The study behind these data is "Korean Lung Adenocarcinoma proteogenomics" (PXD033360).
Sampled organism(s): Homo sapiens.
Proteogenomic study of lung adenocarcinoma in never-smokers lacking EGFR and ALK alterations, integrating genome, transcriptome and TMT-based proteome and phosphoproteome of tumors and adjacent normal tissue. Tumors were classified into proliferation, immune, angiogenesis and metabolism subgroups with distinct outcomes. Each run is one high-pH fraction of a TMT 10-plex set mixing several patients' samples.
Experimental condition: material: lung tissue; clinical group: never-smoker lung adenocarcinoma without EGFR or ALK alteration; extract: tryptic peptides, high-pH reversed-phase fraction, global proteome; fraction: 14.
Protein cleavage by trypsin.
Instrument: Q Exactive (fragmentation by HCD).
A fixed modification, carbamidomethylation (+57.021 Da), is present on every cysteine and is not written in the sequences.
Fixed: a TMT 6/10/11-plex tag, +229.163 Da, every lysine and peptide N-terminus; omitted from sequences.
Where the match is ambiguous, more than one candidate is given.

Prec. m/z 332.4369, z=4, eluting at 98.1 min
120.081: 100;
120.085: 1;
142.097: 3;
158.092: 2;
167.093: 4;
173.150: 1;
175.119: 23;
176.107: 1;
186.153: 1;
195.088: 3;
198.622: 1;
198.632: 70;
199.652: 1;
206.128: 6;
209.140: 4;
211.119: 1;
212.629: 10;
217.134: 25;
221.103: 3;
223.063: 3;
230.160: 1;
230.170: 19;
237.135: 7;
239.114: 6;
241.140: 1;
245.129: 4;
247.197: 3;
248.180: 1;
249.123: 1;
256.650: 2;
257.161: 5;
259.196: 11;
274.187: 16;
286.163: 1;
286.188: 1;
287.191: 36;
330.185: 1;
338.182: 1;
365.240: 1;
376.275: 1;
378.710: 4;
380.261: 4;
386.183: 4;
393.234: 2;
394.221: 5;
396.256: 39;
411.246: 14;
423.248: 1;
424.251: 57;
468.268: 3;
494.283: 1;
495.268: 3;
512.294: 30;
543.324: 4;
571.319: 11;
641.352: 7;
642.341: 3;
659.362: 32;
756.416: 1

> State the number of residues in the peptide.
Residue count: 9.

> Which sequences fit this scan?
GHFPFTHVR, probability 99%

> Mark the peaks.
120.08 = imm(F); 424.25 = b2; 396.26 = a2; 287.19 = b1; 659.36 = y5; 512.29 = y4; 217.13 = FP-CO internal; 175.12 = y1; 230.17 = tag ion; 274.19 = y2; 411.25 = y3; 259.20 = a1; 571.32 = b3; 212.63 = b2^2; 641.35 = y5-H2O; 237.14 = HV internal; 239.11 = TH internal; 206.13 = y3^2; 394.22 = y3-NH3; 257.16 = y2-NH3; 245.13 = FP internal; 209.14 = HV-CO internal; 543.32 = a3; 378.71 = y6^2; 386.18 = FTH internal; 495.27 = y4-NH3; 642.34 = y5-NH3; 221.10 = TH-H2O internal; 393.23 = y3-H2O; 256.65 = y4^2; 158.09 = y1-NH3; 286.16 = b3^2; 756.42 = y6; 338.18 = THV internal; 330.19 = y5^2; 249.12 = FT internal; 494.28 = y4-H2O; 211.12 = TH-CO internal

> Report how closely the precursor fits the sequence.
That is an error of -0.8 ppm, since the calculated m/z is 332.4372.

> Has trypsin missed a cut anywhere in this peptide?
No missed sites.